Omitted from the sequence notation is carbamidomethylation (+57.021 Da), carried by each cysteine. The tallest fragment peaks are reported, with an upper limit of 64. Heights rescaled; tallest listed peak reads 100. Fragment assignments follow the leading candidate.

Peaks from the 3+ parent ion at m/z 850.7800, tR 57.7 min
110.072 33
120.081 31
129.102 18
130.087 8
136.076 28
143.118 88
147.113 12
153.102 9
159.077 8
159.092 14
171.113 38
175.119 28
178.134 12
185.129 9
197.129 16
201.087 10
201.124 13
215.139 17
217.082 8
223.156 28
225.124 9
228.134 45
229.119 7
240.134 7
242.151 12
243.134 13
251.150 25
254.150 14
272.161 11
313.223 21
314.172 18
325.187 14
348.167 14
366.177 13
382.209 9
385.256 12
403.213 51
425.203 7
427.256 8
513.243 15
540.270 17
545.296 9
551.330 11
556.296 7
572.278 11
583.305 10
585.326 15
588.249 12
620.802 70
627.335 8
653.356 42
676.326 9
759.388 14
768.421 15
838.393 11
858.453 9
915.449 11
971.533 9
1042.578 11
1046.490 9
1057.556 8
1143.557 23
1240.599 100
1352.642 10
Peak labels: y1 at 175.119; y3 at 403.213; y4 at 540.270; y5 at 653.356; y7 at 915.449; y8 at 1046.490; y9^2 at 572.278; y10 at 1240.599; y10^2 at 620.802; b2 at 171.113; b3 at 228.134; b2-H2O at 153.102; a2 at 143.118; int(AI) at 185.129; int(IT-H2O) at 197.129; int(AE) at 201.087; int(DL-CO) at 201.124; int(IT) at 215.139; int(LH-CO) at 223.156; int(IE-H2O) at 225.124; int(DL) at 229.119; int(LQ) at 242.151; int(IE) at 243.134; int(LH) at 251.150; int(GIT-H2O) at 254.150; int(GIT) at 272.161; int(AIE) at 314.172; int(DLH) at 366.177; int(AIEL) at 427.256; int(FDLH) at 513.243; int(PPMFD) at 588.249; imm H at 110.072; imm F at 120.081
Best match: AVGITAIELAELQPPMFDLHPMR at M+1
Certainty: strong
Chemical formula: C115H185N29O32S2
Theoretical neutral mass: 2548.3182 Da
Intensity explained: 69%
Species: Homo sapiens
Measured neutral mass: 2549.318 Da (M+1 peak)
Order not shown by the fragments: A1-V2, I4-Q13, F17-D18, P21-M22

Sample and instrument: The sample comes from Homo sapiens. Fragment ions were generated by HCD.